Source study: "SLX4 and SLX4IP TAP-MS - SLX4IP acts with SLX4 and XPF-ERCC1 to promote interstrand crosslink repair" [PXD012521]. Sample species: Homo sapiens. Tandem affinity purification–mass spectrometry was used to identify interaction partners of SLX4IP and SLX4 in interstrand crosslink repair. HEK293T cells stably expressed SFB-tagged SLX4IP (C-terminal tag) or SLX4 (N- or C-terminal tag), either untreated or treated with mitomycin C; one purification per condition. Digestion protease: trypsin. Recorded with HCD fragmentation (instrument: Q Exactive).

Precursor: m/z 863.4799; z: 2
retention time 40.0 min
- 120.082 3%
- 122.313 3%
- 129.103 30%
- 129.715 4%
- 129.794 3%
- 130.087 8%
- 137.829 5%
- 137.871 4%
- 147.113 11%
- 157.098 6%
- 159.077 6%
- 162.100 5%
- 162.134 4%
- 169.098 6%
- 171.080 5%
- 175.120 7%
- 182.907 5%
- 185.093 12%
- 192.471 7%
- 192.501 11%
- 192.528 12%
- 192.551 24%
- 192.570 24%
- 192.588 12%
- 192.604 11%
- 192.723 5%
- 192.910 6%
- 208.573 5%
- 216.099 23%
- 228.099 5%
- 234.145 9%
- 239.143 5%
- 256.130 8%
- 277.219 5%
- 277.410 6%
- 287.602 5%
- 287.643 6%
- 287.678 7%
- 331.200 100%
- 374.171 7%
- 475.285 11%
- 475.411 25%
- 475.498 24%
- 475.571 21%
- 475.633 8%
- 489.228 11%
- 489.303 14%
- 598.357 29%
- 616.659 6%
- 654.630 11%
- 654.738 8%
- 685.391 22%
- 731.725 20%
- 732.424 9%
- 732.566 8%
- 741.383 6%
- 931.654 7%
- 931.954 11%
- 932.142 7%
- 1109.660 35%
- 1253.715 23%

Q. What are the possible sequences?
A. GTSQVGSPTLLSPAVPSK, very high

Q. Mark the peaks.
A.
129.103  y1-H2O
130.087  y1-NH3
147.113  y1
159.077  b2
228.099  b3-H2O
234.145  y2
256.130  internal-SPA
331.200  y3
374.171  b4
598.357  y6
685.391  y7
1109.660  y11
1253.715  y13

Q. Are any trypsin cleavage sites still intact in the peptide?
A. None.